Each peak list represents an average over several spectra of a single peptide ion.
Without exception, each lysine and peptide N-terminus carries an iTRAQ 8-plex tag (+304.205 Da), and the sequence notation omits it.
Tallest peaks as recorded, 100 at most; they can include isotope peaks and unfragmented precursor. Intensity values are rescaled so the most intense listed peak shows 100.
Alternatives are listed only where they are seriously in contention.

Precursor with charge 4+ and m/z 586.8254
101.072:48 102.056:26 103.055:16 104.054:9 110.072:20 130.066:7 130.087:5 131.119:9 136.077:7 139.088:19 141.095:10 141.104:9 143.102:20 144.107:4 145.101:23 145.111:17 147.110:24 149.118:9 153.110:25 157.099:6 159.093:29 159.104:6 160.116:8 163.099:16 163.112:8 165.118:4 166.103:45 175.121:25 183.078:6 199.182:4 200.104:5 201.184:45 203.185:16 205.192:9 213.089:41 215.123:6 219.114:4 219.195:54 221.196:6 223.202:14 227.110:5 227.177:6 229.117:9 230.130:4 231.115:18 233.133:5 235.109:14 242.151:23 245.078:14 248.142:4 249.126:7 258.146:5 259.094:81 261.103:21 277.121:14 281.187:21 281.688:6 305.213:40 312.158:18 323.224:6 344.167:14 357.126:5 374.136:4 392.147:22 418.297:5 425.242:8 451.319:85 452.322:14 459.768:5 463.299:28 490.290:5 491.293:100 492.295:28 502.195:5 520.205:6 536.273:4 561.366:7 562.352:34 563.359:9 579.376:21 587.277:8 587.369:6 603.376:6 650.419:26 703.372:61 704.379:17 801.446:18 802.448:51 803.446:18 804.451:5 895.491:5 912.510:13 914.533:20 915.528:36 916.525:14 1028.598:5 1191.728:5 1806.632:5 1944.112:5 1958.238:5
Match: WPDVLLQFEDFAQK
Confidence in the match: 99%
Chemical formula: C97[13C]14H166N24[15N]2O29; Explained intensity: 45%
Annotated peaks: 101.072 = immonium Q, 102.056 = immonium E, 159.093 = immonium W, 305.213 = cleaved tag, 312.158 = int(PDV), 374.136 = int(FED-H2O), 392.147 = int(FED), 425.242 = int(PDVL), 451.319 = y1, 452.322 = y1+i, 463.299 = a1, 491.293 = b1, 492.295 = b1+i, 520.205 = int(QFED), 561.366 = y2-H2O, 562.352 = y2-NH3, 563.359 = y2-NH3+i, 579.376 = y2, 650.419 = y3, 703.372 = b3, 704.379 = b3+i, 802.448 = b4, 803.446 = b4+i, 804.451 = b4+2i, 895.491 = y5-NH3, 912.510 = y5, 915.528 = b5, 916.525 = b5+i, 1028.598 = b6

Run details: Sample: Escherichia coli. Spectra were acquired by HCD fragmentation.